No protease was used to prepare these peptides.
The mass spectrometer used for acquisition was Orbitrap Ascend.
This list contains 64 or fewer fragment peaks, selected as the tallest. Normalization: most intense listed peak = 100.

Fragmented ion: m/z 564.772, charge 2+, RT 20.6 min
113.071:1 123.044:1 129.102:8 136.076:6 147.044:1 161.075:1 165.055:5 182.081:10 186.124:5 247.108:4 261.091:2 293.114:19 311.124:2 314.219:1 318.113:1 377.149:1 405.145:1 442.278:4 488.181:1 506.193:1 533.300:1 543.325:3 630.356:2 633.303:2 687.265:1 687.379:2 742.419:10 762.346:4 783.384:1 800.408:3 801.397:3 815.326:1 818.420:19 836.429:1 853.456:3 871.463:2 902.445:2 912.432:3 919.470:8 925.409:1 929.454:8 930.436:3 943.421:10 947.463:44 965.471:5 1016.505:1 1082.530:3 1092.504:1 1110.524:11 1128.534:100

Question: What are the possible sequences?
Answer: GKKQTSGMEY (99%)

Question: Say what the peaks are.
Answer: {"y1": 182.081, "y2": 311.124, "y6": 687.265, "y7": 815.326, "y8": 943.421, "b2": 186.124, "b3": 314.219, "b4": 442.278, "b5": 543.325, "b6": 630.356, "b7": 687.379, "b8": 818.420, "b9": 947.463, "y2-H2O": 293.114, "y8-H2O": 925.409, "b8-H2O": 800.408, "b8-NH3": 801.397, "b9-H2O": 929.454, "b9-NH3": 930.436, "a9": 919.470, "precursor": 1128.534, "internal ME": 261.091, "internal GME": 318.113, "internal TSGM": 377.149, "internal SGME": 405.145, "imm Y": 136.076}

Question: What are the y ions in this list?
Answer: y1, y2, y6, y7 and y8.

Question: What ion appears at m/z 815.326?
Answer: It is y7 at m/z 815.326: the last 7 residues (QTSGMEY), charge 1+.